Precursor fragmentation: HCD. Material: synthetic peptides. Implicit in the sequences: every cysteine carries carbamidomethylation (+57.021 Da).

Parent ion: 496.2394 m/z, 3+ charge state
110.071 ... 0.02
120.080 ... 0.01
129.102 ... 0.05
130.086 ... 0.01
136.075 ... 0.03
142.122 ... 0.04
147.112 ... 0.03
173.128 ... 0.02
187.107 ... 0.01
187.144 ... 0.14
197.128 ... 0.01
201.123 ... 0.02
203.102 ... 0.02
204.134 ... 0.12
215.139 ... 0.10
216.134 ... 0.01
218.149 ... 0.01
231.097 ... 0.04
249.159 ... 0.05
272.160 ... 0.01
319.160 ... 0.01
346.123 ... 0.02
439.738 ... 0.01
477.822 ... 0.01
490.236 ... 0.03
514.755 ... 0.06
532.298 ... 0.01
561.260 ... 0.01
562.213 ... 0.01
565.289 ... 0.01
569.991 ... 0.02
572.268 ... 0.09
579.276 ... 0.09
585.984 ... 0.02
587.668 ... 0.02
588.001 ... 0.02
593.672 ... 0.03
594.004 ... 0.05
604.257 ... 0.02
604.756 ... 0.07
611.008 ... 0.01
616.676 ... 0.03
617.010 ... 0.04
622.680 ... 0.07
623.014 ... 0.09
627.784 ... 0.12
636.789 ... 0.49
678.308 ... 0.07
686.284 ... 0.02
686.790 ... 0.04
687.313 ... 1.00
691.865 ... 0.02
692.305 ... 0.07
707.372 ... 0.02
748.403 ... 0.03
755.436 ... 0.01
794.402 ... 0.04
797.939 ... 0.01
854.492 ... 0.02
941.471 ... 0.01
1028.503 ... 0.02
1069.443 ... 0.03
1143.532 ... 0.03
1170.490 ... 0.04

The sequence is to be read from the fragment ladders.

With m/z 496.2394 and charge 3+, the precursor has a neutral mass of 1485.696 Da.

Series: y; read from: C-terminus; start: water plus a proton (19.018):
y1 147.112: +128.094 = K
y2 204.134: +57.022 = G
y3 319.160: +115.026 = D
y5 579.276: +260.116 = perhaps L/I + M(+15.99), or P + Y (order unknown)
y6 707.372: +128.096 = K
y7 794.402: +87.030 = S
y8 941.471: +147.069 = F
y9 1028.503: +87.032 = S
y10 1143.532: +115.029 = D
Final y -> MH+: 343.17 = an open gap

Combined: (343.17 Da)DSFSK(260.116 Da)DGK. These steps give only the mass of each gap.

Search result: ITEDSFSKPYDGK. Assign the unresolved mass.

The gap of 343.17 is ITE, calculated 343.174.
The gap of 260.116 is PY, calculated 260.116.
Its calculated mass is 1485.699 Da, and the precursor gives 1485.696.

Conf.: high, 99%
Peak annotations: 120.08 = F immonium; 129.10 = y1-18; 130.09 = y1-17; 136.08 = Y immonium; 147.11 = y1; 187.11 = y2-17; 187.14 = a2; 197.13 = b2-18; 203.10 = internal TE-28; 204.13 = y2; 215.14 = b2; 216.13 = internal SK; 231.10 = internal TE; 319.16 = y3; 346.12 = internal TED; 490.24 = precursor-18^3; 514.76 = y9^2; 561.26 = y5-18; 572.27 = y10^2; 579.28 = y5; 627.78 = y11-18^2; 636.79 = y11^2; 678.31 = y12-18^2; 687.31 = y12^2; 707.37 = y6; 794.40 = y7; 941.47 = y8; 1028.50 = y9; 1143.53 = y10